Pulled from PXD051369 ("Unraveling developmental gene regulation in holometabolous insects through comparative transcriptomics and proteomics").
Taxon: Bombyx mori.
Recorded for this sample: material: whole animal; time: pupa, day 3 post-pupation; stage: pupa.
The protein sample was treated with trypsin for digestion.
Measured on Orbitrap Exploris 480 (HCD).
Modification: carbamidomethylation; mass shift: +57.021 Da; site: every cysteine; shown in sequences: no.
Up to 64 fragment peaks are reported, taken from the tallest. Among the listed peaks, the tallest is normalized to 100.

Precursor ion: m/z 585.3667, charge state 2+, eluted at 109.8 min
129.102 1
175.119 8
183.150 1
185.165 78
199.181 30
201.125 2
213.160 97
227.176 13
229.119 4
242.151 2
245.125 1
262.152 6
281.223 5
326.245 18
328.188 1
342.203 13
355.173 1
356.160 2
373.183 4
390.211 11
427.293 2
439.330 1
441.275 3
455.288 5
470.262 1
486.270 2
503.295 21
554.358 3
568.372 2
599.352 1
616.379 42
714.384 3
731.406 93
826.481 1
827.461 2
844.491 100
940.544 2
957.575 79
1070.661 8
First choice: VLIIDILQSR, near certain
Modified residues: none; Elemental formula: C53H96N14O15; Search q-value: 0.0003; Measured neutral mass: 1168.719 Da
What each peak is:
y1	175.119
y2	262.152
y3	390.211
y4	503.295
y5	616.379
y6	731.406
y7	844.491
y8	957.575
y9	1070.661
b2	213.160
b3	326.245
b4	439.330
b5	554.358
y2-NH3	245.125
y3-NH3	373.183
y4-NH3	486.270
y5-NH3	599.352
y6-NH3	714.384
y7-H2O	826.481
y7-NH3	827.461
y8-NH3	940.544
a2	185.165
internal-LI-CO	199.181
internal-ID-CO	201.125
internal-LI	227.176
internal-ID	229.119
internal-LQ	242.151
internal-IID	342.203
internal-LIID	455.288
internal-DILQ	470.262